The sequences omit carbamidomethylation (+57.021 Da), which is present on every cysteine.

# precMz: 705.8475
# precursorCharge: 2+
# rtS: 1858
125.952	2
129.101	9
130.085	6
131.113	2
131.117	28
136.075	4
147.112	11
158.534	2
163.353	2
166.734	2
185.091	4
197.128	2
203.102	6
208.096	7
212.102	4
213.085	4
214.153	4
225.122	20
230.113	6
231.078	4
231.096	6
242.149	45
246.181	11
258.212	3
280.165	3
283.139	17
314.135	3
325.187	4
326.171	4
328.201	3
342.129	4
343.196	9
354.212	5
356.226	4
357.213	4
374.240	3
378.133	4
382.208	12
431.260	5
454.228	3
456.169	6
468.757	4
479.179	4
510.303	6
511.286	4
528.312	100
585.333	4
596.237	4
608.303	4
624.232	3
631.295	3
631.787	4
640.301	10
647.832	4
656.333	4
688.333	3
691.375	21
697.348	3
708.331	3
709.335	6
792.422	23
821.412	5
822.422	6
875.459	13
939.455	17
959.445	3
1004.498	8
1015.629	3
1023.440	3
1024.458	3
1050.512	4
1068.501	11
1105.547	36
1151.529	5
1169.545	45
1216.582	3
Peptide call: IQTEM(+15.99)TYPGQVK - very strong
Modified residues: oxidation on M5 | Molecular formula: C61H99N15O21S | Calculated mass: 1409.6861 Da | Precursor error: -4.0 ppm | Intensity explained: 75% | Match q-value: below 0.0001 | From protein: Ribonuclease Y (rny, A5FNQ7) | Residues: 494-505 | Protein's organism: Flavobacterium johnsoniae | Precursor neutral mass: 1409.680 Da | Residues whose order the peaks leave open: I1-Q2
Ion assignments:
y1-H2O: 129.10
y1-NH3: 130.09
immonium Y: 136.08
y1: 147.11
int TE-CO: 203.10
int QT-H2O: 212.10
int TE-H2O: 213.09
a2: 214.15
b2-NH3: 225.12
int QT: 230.11
int TE: 231.10
b2: 242.15
y2: 246.18
int PGQ: 283.14
b3-H2O: 325.19
b3-NH3: 326.17
b3: 343.20
y3-H2O: 356.23
y3-NH3: 357.21
y3: 374.24
int TEM(+15.99): 378.13
int PGQV: 382.21
y4: 431.26
b4-H2O: 454.23
int TEM(+15.99)T: 479.18
y5-NH3: 511.29
y5: 528.31
y11-H2O^2: 640.30
y6: 691.38
y7: 792.42
y8-CH4SO: 875.46
y8: 939.46
y9-CH4SO: 1004.50
y9: 1068.50
y10-CH4SO: 1105.55
y10-H2O: 1151.53
y10: 1169.55

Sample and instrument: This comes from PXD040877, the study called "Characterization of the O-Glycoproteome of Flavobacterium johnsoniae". Material from Flavobacterium johnsoniae UW101 was analysed. Recorded for this sample: strain: UW101; extract: SDS-PAGE gel bands, trypsin digest. The enzyme used for digestion was trypsin. The data come from Orbitrap Fusion Lumos.